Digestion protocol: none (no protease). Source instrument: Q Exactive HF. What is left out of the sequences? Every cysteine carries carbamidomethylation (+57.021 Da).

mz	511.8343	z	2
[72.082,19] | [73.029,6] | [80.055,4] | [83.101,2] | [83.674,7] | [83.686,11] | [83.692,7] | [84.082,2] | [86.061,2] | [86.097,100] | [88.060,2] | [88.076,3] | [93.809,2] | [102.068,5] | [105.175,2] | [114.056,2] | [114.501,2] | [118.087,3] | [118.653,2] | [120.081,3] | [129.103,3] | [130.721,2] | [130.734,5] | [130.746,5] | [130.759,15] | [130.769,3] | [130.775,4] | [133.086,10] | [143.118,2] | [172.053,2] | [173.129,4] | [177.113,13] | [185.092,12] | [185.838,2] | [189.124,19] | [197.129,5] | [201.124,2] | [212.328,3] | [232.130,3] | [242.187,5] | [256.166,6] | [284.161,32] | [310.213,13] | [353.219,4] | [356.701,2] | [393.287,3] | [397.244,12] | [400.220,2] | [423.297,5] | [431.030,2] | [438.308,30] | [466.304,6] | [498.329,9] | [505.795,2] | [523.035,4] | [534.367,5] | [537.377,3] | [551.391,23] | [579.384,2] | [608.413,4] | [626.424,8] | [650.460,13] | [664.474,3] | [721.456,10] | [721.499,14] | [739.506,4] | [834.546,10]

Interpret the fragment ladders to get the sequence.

The precursor at m/z 511.8343, charge 2+, has a neutral mass of 1021.654 Da.

y series (read from the C-terminus; start 19.018, water plus a proton):
y2 189.124: +170.106 = a gap that fits A + V, or G + L/I (order open)
y(n) 498.329: +309.205 = a stretch of undetermined residues
y(n) 626.424: +128.095 = K
y(n) 739.506: +113.082 = L/I
Remaining mass between the last y ion and MH+: 283.16 = a stretch of undetermined residues

Beginning at a proton (1.007), read the b ions from the N-terminus:
b1 114.056: +113.049 = A with the terminal +42.01
b2 185.092: +71.036 = A
b3 284.161: +99.069 = V
b4 397.244: +113.083 = L/I
b(n) 721.456: +324.212 = a stretch of undetermined residues
b(n) 834.546: +113.090 = L/I
Step from the final b ion to the whole peptide (MH+ - H2O): 170.10 = a gap that fits A + V, or G + L/I (order open)

The complement of y 498.329 lies 196.12 from b 721.456: a gap that fits P + V (order open)

Sequence with mass gaps: (ac)-AAVLK{196.12}L{170.106}. Read L as L or I.

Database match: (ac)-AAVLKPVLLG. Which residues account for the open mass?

PV weighs 196.121, for the gap of 196.12.
LG weighs 170.106, for the gap of 170.106.
Total: 1021.654 Da calculated, 1021.654 Da from the precursor.

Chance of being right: 99%
Peak annotations: immonium L/I (86.10); b3 (284.16); int VLKP (438.31); y2 (189.12); immonium V (72.08); int PVL (310.21); b2 (185.09); b4 (397.24); b8 (834.55); b7 (721.46); y5 (498.33); y6 (626.42); a3 (256.17); int LK (242.19); int PVLL (423.30); int PV (197.13); y7 (739.51); immonium K-NH3 (84.08); b1 (114.06); a1 (86.06)